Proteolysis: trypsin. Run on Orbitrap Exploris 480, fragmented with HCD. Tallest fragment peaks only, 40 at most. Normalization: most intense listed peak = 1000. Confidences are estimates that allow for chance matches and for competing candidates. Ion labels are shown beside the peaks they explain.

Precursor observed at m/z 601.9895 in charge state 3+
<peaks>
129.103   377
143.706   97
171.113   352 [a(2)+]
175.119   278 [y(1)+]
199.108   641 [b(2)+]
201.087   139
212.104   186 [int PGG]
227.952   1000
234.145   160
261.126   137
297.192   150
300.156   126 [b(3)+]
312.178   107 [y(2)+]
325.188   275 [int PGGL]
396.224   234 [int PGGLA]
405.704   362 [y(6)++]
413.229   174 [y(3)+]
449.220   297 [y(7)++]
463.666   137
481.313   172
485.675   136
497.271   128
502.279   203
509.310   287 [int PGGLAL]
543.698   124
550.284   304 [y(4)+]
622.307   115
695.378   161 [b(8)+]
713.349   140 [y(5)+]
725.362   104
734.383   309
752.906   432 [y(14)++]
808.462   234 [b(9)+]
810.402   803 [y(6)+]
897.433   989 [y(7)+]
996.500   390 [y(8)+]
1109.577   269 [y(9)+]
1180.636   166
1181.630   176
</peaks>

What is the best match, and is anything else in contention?
TPTPGGLALVSPYHTHR
Certainty: 99%